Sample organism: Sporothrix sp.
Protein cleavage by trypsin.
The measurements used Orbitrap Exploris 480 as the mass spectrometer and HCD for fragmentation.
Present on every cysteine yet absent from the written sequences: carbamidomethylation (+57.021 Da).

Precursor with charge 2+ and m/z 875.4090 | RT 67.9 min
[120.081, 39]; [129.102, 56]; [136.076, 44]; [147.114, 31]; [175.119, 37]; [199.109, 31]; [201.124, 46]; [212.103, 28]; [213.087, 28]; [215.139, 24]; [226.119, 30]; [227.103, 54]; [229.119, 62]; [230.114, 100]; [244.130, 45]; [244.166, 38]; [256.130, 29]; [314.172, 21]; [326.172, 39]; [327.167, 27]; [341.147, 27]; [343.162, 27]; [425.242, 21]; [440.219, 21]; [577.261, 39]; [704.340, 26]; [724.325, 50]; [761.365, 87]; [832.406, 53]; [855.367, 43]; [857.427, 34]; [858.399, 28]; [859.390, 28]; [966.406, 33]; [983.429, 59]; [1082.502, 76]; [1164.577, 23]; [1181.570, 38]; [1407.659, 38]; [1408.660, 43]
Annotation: y1 147.114; y6 577.261; y7 724.325; y8 855.367; y9 983.429; y10 1082.502; y11 1181.570; y13 1407.659; y13^2+ 704.340; y14^2+ 761.365; b2 229.119; b3 343.162; b4 440.219; y1-H2O 129.102; y2-H2O 244.130; y9-NH3 966.406; a2 201.124; internal-PE-CO 199.109; internal-NP 212.103; internal-PE 227.103; internal-PEV 326.172; internal-ENP 341.147; internal-PEVV 425.242; immonium F 120.081; y13 isotope 1408.660
Match: VENPEVVQMFGGNSDK
Reliability: 99%
Modifications: none
Chemical formula: C74H116N20O27S
Precursor error: -0.3 ppm
Share of listed intensity explained: 66%
Observed mass: 1748.803 Da
Order not fixed by the main ion series: V1-E2, G11-D15